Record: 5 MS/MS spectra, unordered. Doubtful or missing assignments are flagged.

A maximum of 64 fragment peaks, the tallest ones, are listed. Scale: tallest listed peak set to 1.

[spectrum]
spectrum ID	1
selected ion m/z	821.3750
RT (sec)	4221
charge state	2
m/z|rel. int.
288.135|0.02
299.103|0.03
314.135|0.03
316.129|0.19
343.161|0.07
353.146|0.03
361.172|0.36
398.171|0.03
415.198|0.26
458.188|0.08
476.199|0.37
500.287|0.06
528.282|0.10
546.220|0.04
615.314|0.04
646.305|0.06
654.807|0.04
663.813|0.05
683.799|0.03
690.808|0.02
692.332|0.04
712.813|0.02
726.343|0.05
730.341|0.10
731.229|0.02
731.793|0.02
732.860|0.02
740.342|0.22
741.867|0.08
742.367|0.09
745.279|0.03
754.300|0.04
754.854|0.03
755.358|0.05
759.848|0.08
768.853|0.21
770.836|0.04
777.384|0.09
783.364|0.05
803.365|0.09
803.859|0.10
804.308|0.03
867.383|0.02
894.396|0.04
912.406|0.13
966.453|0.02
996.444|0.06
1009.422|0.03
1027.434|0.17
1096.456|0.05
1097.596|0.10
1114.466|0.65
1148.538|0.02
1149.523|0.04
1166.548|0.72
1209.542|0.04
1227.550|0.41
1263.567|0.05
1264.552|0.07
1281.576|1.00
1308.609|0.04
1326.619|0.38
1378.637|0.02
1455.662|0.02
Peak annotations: y4 (361.172), y5 (476.199), y7 (646.305), y8 (783.364), y9 (912.406), y10 (1027.434), y11 (1114.466), y12 (1227.550), y13 (1326.619), y13(2+) (663.813), y14 (1455.662), b2 (316.129), b3 (415.198), b4 (528.282), b5 (615.314), b6 (730.341), b8 (996.444), b10 (1166.548), b11 (1281.576), b12 (1378.637), b13(2+) (740.342), b14(2+) (768.853), y4-H2O (343.161), y5-H2O (458.188), y9-H2O (894.396), y10-H2O (1009.422), y11-H2O (1096.456), y12-H2O (1209.542), y13-H2O (1308.609), y13-H2O(2+) (654.807), b10-H2O (1148.538), b11-H2O (1263.567), b14-H2O(2+) (759.848), a2 (288.135), a4 (500.287), internal-DPT (314.135)
What it could be:
  WEVISDEHGIDPTGS (prob. 99%)
Modified residues: none
Error: +2.2 ppm
Residues the ladder does not order: G9-I10

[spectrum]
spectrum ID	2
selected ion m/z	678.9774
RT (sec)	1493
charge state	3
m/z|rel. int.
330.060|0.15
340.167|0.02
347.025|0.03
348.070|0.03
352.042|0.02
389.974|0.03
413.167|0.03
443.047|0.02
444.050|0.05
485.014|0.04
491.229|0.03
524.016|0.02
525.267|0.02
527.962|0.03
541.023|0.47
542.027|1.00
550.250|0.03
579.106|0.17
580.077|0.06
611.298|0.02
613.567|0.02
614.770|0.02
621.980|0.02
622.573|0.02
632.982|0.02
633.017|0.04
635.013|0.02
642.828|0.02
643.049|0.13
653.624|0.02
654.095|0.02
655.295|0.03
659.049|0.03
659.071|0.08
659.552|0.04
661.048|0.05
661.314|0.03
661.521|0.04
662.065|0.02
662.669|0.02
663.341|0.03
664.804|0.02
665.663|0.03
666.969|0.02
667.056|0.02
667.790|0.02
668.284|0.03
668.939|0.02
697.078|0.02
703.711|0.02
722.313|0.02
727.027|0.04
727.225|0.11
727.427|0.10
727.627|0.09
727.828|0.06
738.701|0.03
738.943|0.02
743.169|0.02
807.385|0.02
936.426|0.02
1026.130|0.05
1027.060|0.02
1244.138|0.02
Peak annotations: y7(2+) (340.167), y8 (807.385), y9 (936.426), b11(2+) (550.250), b12(2+) (614.770), y7-H2O (661.314)
What it could be:
  KAGEPDGESLDEQPSSSSSK (prob. 60%)

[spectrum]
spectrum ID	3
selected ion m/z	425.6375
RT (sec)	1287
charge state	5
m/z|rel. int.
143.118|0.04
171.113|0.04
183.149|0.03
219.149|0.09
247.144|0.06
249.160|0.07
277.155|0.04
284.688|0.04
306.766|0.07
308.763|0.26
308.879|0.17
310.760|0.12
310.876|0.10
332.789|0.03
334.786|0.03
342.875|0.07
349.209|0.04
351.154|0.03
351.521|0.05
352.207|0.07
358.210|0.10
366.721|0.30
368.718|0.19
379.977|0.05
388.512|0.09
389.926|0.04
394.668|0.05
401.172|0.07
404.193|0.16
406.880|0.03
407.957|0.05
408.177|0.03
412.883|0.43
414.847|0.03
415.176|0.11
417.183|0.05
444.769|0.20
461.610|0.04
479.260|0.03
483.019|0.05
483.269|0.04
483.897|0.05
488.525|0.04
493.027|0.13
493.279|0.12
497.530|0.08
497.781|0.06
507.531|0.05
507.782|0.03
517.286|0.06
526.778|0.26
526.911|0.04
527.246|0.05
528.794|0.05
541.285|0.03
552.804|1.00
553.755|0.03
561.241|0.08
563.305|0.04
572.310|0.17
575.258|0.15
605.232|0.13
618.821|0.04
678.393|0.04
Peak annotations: y4(2+) (284.688), y5(2+) (349.209), y8(2+) (526.778), y8(3+) (351.521), y10(2+) (618.821), y10(3+) (412.883), b8(2+) (444.769), b10(3+) (358.210), a2 (183.149), internal-DLLH (479.260)
What it could be:
  PLAKDLLHPSPEEEKRKH (prob. 90%)
Modified residues: none
Error: +1.1 ppm
Residues the ladder does not order: P1-H8, P9-S10, P11-E13, K15-H18

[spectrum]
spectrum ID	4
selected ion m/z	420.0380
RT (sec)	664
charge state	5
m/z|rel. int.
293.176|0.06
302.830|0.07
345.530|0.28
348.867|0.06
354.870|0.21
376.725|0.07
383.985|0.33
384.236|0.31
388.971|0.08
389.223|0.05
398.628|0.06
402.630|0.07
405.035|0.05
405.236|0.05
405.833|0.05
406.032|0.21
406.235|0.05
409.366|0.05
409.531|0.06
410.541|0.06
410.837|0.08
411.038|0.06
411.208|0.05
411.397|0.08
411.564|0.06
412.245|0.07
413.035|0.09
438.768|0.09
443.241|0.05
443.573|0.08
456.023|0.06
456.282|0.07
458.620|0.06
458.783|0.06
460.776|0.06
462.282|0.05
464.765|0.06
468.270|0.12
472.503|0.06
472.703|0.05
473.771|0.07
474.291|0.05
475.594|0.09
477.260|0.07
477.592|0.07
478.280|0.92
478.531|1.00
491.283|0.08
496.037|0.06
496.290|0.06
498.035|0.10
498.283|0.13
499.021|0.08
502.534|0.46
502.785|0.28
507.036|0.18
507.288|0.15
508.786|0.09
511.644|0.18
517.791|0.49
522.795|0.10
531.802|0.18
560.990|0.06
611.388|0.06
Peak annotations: y7(2+) (376.725), y8(2+) (412.245), y10(2+) (517.791), y10(3+) (345.530), y13(3+) (475.594), y15(3+) (560.990), b8(2+) (474.291), b9(2+) (531.802), b9(3+) (354.870), y10-H2O(2+) (508.786), b9-H2O(2+) (522.795)
What it could be:
  GETKKKFKDPNAPKRPPSA (prob. 90%)
Modified residues: none
Error: -0.1 ppm
Residues the ladder does not order: G1-K4, F7-K8, P10-N11, P13-A19

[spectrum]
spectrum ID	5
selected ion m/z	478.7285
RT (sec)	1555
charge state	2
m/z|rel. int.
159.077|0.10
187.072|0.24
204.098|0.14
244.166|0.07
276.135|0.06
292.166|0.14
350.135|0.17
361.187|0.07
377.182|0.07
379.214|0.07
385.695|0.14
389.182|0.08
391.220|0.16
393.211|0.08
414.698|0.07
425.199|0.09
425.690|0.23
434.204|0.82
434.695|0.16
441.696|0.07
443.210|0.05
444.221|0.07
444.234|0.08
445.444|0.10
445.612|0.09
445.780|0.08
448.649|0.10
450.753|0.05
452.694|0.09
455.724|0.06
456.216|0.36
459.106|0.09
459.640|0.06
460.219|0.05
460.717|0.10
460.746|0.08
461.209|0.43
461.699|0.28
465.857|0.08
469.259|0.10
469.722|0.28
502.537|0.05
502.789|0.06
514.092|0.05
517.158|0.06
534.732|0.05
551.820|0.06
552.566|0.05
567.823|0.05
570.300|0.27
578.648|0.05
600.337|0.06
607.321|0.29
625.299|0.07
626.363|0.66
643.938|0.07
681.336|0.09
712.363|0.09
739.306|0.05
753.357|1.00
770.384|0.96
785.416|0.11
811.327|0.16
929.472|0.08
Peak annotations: y2 (204.098), y5 (607.321), y6 (770.384), y6(2+) (385.695), b2 (187.072), b3 (350.135), b5 (625.299), b6 (753.357), b6(2+) (377.182), b7(2+) (434.204), b4-H2O (460.219), b4-NH3 (461.209), b7-H2O(2+) (425.199), b7-NH3(2+) (425.690), a2 (159.077), prec-H2O(2+) (469.722), internal-FQ (276.135), internal-YK (292.166)
What it could be:
  GEYKFQNA (prob. 85%)
Modified residues: none
Error: +2.6 ppm
Residues the ladder does not order: G1-E2, K4-F5

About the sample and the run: Biological source: Homo sapiens. CUSA fluid centrifuged and pooled; 50 µg protein diluted in 0.1% formic acid and filtered through a 10 kDa FASP device; filtrate lyophilized and analysed undigested by nanoLC C18, Orbitrap Elite positive ESI, top-20 CID DDA. The peptides went into the measurement without being digested by a protease. The mass spectrometer used for acquisition was LTQ Orbitrap Elite.